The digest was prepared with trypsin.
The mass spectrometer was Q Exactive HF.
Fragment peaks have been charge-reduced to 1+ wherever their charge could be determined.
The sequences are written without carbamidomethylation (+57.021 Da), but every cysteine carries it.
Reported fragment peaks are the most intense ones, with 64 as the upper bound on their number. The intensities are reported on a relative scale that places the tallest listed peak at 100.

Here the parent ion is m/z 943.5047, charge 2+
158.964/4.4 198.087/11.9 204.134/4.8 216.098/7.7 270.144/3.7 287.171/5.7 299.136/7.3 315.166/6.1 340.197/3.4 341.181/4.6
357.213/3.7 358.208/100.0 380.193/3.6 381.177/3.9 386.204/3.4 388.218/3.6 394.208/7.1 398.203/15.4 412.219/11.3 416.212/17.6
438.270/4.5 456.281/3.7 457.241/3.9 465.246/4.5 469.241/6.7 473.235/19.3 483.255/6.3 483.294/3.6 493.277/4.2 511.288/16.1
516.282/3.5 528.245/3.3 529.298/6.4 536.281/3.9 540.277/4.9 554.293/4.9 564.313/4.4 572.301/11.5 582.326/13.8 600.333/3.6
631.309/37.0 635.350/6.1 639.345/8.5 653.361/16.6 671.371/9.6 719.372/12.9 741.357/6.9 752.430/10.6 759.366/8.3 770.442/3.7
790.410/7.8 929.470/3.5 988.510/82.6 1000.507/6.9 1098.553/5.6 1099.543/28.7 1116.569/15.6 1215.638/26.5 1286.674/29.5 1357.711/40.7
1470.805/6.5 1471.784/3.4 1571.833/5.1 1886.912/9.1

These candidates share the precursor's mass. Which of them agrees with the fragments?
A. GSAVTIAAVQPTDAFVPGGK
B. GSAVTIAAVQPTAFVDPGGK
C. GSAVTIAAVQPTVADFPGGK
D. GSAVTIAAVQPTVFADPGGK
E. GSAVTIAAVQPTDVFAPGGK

Which one? B, GSAVTIAAVQPTAFVDPGGK.

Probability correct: 0.99
Peak labels: 198.087 [b3-H2O] | 204.134 [y2] | 216.098 [b3] | 270.144 [internal PTA] | 287.171 [a4] | 315.166 [b4] | 340.197 [y4-H2O] | 341.181 [y4-NH3] | 357.213 [internal TIAA] | 358.208 [y4] | 388.218 [a5] | 398.203 [b5-H2O] | 416.212 [b5] | 473.235 [y5] | 511.288 [b6-H2O] | 516.282 [internal PTAFV] | 529.298 [b6] | 554.293 [y6-H2O] | 572.301 [y6] | 582.326 [b7-H2O] | 600.333 [b7] | 631.309 [internal PTAFVD] | 653.361 [b8-H2O] | 671.371 [b8] | 719.372 [y7] | 752.430 [b9-H2O] | 770.442 [b9] | 790.410 [y8] | 988.510 [y10] | 1098.553 [y11-H2O] | 1099.543 [y11-NH3] | 1116.569 [y11] | 1215.638 [y12] | 1286.674 [y13] | 1357.711 [y14] | 1470.805 [y15] | 1571.833 [y16]